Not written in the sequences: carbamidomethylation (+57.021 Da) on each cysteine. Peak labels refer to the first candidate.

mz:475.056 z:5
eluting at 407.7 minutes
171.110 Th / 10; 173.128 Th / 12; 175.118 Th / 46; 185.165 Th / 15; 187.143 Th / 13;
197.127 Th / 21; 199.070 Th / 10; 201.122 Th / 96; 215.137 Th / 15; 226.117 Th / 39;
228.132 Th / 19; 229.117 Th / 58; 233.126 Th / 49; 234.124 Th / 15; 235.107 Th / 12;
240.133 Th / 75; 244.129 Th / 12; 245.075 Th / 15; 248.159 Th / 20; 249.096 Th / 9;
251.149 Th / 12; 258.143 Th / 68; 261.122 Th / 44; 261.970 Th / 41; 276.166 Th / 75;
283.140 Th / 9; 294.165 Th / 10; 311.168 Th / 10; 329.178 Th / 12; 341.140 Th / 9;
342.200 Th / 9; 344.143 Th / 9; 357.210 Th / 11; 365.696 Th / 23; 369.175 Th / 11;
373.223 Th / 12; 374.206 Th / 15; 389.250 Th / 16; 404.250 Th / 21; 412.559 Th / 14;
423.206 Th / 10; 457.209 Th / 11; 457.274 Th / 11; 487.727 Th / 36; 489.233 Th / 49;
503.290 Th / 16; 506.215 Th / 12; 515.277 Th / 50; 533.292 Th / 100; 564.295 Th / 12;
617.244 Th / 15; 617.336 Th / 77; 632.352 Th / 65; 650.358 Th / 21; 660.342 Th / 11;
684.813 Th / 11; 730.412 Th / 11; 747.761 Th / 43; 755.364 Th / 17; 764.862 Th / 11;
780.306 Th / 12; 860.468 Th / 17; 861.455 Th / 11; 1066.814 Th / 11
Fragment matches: 201.12 = a2; 229.12 = b2; 258.14 = y2-H2O; 342.20 = LDL internal; 344.14 = b3; 357.21 = VEK internal; 373.22 = y6 2+; 374.21 = PYL internal; 404.25 = y3; 489.23 = PYLD internal; 515.28 = y4-H2O; 533.29 = y4; 617.34 = y10 2+; 632.35 = y5; 860.47 = y7
Suggested sequence: VEDDKFYLKPYLDLVEKEK
Estimated probability: 0.90
Could also be: nothing close
Molecular formula: C111H171N23O34
Calculated mass: 2370.2359 Da
Bonds covered: 8 of 18
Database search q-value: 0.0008

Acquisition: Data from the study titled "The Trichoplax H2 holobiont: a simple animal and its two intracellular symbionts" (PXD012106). Origin (species): Trichoplax sp. H2. Sample details: material: whole animals. Peptides were produced with trypsin as the protease. MS instrument: Q Exactive | fragmentation: HCD.